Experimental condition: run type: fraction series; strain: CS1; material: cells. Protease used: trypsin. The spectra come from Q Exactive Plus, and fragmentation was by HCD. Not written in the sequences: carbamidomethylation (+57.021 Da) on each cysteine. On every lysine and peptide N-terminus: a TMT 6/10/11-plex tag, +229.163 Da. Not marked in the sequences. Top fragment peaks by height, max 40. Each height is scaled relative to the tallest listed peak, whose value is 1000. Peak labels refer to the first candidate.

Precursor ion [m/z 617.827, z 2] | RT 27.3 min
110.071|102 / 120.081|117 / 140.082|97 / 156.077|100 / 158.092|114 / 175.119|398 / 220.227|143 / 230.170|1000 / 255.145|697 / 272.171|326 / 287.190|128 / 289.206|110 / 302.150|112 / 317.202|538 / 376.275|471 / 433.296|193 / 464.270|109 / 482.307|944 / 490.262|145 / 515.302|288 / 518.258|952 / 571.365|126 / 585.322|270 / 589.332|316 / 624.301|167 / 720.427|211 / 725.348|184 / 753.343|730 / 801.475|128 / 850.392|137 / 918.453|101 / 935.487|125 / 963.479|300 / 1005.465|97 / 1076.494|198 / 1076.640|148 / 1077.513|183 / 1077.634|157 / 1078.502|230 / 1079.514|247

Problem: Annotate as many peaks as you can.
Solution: 175.12 is y1 +R, 272.17 is y2 +P, 482.31 is y4 +PI, 918.45 is y7 +FCE, 317.20 is b1 +S, 464.27 is b2 +F, 624.30 is b3 +C, 753.34 is b4 +E, 850.39 is b5 +P, 963.48 is b6 +I, 158.09 is y1-NH3, 255.15 is y2-NH3, 289.21 is a1, 725.35 is a4, 935.49 is a6, 120.08 is imm(F), 230.17 is whole tag

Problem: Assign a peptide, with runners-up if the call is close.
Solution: SFCEPIPR (very high)

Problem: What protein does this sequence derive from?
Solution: Glutamate decarboxylase (E8L03_10135, A0ABX6NG61), residues 72 to 79 (shared; other genes: 1).

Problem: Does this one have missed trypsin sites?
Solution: There are none.

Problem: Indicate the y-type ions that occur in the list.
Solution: y1, y2, y4 and y7.

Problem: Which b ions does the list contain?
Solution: b1, b2, b3, b4, b5 and b6.